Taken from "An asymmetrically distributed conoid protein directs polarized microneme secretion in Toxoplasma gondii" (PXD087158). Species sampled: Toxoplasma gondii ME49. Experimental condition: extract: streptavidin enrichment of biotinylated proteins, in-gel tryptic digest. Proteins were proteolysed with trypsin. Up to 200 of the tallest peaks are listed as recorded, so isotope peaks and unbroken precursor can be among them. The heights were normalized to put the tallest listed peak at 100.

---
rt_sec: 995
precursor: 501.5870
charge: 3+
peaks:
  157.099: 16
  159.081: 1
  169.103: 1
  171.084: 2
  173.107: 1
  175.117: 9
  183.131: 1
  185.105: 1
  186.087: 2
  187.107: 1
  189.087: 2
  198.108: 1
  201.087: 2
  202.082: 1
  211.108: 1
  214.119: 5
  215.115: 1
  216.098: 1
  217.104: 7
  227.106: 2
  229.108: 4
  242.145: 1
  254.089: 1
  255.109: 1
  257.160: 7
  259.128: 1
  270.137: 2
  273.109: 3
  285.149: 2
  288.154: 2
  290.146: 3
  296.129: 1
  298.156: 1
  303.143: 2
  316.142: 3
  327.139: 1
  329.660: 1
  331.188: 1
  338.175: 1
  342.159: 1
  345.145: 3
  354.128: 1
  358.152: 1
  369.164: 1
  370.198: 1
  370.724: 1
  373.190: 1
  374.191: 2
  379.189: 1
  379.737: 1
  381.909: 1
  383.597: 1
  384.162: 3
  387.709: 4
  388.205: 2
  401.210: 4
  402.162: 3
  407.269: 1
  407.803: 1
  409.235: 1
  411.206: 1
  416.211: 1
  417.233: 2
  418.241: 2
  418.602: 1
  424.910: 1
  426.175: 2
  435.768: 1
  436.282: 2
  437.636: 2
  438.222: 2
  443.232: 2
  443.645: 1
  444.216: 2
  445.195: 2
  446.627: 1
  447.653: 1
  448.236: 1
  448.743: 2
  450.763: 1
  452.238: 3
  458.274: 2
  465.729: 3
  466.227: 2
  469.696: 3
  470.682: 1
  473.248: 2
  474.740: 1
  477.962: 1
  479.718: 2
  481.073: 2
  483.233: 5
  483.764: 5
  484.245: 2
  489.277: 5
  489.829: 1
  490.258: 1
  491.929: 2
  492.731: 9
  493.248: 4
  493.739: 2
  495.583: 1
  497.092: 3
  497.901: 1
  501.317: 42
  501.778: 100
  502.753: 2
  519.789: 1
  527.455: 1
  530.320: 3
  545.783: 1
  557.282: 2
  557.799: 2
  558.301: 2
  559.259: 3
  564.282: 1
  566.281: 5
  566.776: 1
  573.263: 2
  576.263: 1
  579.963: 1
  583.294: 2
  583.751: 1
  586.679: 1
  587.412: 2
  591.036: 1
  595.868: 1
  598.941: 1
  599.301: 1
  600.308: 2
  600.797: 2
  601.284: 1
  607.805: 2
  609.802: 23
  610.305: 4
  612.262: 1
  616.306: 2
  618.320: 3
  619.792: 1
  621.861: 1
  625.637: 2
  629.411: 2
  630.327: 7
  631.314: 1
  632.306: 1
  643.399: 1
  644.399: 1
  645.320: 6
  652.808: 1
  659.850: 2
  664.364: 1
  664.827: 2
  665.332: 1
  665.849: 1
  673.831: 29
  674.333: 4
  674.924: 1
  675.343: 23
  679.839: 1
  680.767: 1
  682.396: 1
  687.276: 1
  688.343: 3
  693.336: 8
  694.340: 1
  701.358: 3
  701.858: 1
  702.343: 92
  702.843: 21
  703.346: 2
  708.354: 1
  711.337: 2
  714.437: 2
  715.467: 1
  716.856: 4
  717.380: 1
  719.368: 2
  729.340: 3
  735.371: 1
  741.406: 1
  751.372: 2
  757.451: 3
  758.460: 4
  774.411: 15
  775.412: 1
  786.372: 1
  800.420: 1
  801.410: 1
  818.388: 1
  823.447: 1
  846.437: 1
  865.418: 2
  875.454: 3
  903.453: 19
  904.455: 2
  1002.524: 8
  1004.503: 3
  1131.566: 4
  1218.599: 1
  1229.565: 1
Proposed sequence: VGGASEVEVGEAKDR [secure]
Modifications: none
Calculated mass: 1501.7372 Da
Mass error: +1.3 ppm
Share of listed intensity explained: 45%
Bonds covered: 13 of 14
Source protein: Heat shock protein HSP60 (HSP60, A0A125YNH2)
Location: 405-419
Neutral mass: 1501.739 Da
Ion assignments: 702.34 y14++, 673.83 y13++, 675.34 y6+, 609.80 y11++, 702.84 y14++ 13C, 903.45 y8+, 157.10 b2+, 774.41 y7+, 175.12 y1+, 1002.52 y9+, 693.34 y14-H2O++, 645.32 y12++, 214.12 b3+, 566.28 y10++, 489.28 y4+, 387.71 y7++, 1131.57 y10+, 610.31 y11++ 13C, 493.25 y9-NH3++, 401.21 y3-NH3+, 674.33 y13++ 13C, 290.15 y2+, 729.34 b8+, 618.32 y5+, 186.09 int(GGA), 600.80 y11-H2O++, 445.20 int(SEVE), 557.28 y10-H2O++, 664.83 b14++, 201.09 int(EA), 711.34 b8-H2O+, 904.46 y8+ 13C, 703.35 y14++ 13C2, 216.10 int(GAS), 1218.60 y11+, 338.18 y6++, 329.66 y6-NH3++, 495.58 prec-H2O+++, 665.33 b14++ 13C, 775.41 y7+ 13C